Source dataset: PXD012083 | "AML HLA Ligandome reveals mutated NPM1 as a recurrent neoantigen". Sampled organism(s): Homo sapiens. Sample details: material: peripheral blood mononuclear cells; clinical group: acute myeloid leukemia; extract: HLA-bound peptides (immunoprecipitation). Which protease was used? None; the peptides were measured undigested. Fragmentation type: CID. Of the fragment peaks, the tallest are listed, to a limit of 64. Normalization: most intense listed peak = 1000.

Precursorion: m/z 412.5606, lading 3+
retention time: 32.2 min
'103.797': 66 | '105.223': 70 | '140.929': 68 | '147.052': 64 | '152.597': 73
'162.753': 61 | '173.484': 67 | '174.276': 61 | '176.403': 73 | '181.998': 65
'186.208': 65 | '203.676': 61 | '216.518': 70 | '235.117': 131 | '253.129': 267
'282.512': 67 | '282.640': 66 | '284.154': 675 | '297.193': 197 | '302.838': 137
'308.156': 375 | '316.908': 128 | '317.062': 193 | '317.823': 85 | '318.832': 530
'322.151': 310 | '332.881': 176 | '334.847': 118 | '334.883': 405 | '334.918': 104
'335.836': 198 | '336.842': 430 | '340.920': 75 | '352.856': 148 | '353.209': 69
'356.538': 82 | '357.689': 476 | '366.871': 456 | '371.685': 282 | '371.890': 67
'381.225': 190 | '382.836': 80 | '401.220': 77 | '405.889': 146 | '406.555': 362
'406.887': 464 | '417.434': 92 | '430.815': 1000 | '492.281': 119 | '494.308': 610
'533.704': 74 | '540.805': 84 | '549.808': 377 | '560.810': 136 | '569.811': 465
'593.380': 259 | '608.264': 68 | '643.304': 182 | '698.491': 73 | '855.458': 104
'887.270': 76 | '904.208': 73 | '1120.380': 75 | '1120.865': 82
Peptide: PSRNGMVLKPH (secure, 99%)
Chemical formula: C53H90N18O14S | Theoretical neutral mass: 1234.6605 Da | Precursor error: -0.4 ppm | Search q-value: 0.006 | Protein: Large ribosomal subunit protein eL13 (RPL13, P26373) | Location: 3-13 | Measured neutral mass: 1234.660 Da | Order not shown by the fragments: S2-M6
Identified fragments:
235.117	y2-H2O
253.129	y2
297.193	y5²⁺
322.151	b6²⁺
371.685	b7²⁺
381.225	y3
401.220	int. GMVL
406.555	precursor-H2O³⁺
406.887	precursor-NH3³⁺
492.281	b9²⁺
494.308	y4
540.805	b10²⁺
560.810	y10-H2O²⁺
569.811	y10²⁺
593.380	y5
643.304	b6
855.458	b8